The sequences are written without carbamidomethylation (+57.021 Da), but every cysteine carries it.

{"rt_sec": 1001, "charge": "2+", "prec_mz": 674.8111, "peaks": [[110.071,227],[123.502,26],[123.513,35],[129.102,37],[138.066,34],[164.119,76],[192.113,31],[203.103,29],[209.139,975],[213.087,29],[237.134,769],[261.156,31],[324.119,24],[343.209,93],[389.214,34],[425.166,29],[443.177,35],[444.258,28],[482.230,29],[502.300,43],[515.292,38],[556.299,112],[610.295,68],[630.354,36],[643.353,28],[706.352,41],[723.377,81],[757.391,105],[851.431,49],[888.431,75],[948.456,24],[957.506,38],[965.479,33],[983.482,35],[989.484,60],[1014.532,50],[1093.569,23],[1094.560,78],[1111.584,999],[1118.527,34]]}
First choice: ETETMNQATPAR
Probability correct: 90%
Mods: none
Elemental formula: C53H89N17O22S
Mass error: -0.9 ppm
Intensity explained: 13%
Bonds covered: 9 of 11
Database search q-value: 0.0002
Neutral mass: 1347.608 Da
Order not fixed by the main ion series: P10-R12
Fragment matches: {"203.10": "a2", "213.09": "b2-H2O", "343.21": "y3", "443.18": "b4-H2O", "444.26": "y4", "515.29": "y5", "610.30": "y11++", "643.35": "y6", "757.39": "y7", "888.43": "y8", "989.48": "y9", "1118.53": "y10"}
Likely also present: HVPGGGNVQIQNK/2 at m/z 674.36, with b2 237.13, y2 261.16, y3 389.21, y4 502.30, y5 630.35, y9 957.51, y10 1014.53, y11 1111.58

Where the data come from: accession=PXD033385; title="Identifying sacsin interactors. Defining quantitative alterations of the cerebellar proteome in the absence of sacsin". The study covers Homo sapiens and Mus musculus. Sample details: strain: C57BL/6; material: cerebellum; genotype: Sacs knockout; extract: whole tissue lysate (8 M urea); method: Orbitrap Exploris 480. The protease used was trypsin. MS/MS fragmentation: HCD.